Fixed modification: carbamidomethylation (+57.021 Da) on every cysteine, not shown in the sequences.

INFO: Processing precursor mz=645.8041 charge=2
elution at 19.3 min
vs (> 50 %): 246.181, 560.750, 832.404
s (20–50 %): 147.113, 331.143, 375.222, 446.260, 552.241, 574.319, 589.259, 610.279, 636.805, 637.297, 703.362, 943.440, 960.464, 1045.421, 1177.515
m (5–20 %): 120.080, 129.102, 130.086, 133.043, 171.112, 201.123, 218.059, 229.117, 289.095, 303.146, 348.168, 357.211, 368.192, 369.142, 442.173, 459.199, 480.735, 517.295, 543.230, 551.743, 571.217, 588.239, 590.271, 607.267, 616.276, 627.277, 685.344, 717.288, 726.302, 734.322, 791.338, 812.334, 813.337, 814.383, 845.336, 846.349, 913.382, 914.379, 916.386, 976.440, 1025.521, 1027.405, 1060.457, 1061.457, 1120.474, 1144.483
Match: LGCQEEGAAEVK (confidence 0.99)
PTMs: only the fixed ones | Formula: C52H87N15O21S | Error: +1.1 ppm | Bonds covered: 11 of 11 | Residues the ladder does not order: none
Annotated peaks: 147.113 is y1+, 246.181 is y2+, 375.222 is y3+, 446.260 is y4+, 517.295 is y5+, 574.319 is y6+, 703.362 is y7+, 832.404 is y8+, 960.464 is y9+, 480.735 is y9++, 560.750 is y10++, 1177.515 is y11+, 589.259 is y11++, 171.112 is b2+, 331.143 is b3+, 459.199 is b4+, 588.239 is b5+, 717.288 is b6+, 845.336 is b8+, 916.386 is b9+, 1045.421 is b10+, 1144.483 is b11+, 129.102 is y1-H2O+, 130.086 is y1-NH3+, 357.211 is y3-H2O+, 685.344 is y7-H2O+, 814.383 is y8-H2O+, 943.440 is y9-NH3+, 551.743 is y10-H2O++, 552.241 is y10-NH3++, 442.173 is b4-NH3+, 571.217 is b5-NH3+, 1027.405 is b10-H2O+, 303.146 is a3+, 636.805 is parent-H2O++, 637.297 is parent-NH3++, 201.123 is int. EV-CO, 218.059 is int. GC, 229.117 is int. EV, 289.095 is int. CQ, 133.043 is imm C(cam)

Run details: Sample conditions: run type: standard. Fragmentation used: HCD. No biological sample was used; the peptides were synthesised.